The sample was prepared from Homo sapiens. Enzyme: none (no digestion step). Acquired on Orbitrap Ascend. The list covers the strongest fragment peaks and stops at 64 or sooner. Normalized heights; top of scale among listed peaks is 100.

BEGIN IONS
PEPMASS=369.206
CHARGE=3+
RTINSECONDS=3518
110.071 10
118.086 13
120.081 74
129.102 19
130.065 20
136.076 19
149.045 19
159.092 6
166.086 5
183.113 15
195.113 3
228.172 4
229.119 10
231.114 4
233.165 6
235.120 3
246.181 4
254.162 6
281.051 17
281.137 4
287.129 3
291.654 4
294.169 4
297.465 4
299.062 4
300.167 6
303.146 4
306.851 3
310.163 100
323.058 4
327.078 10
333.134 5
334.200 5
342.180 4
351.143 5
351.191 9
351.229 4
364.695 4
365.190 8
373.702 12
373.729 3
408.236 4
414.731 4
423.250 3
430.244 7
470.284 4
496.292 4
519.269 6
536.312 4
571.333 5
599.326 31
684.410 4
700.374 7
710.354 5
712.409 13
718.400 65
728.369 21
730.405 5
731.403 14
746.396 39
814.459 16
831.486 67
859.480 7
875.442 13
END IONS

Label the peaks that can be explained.
  118.086 y1
  120.081 imm F
  229.119 y2-H2O
  291.654 b5-NH3++
  300.167 b5++
  364.695 b6-H2O++
  365.190 b6-NH3++
  373.702 b6++
  430.244 b7++
  470.284 b4
  571.333 a5
  599.326 b5
  718.400 a6
  746.396 b6
  831.486 a7
  859.480 b7

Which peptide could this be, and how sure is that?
{"KRANEFLEV": 0.99}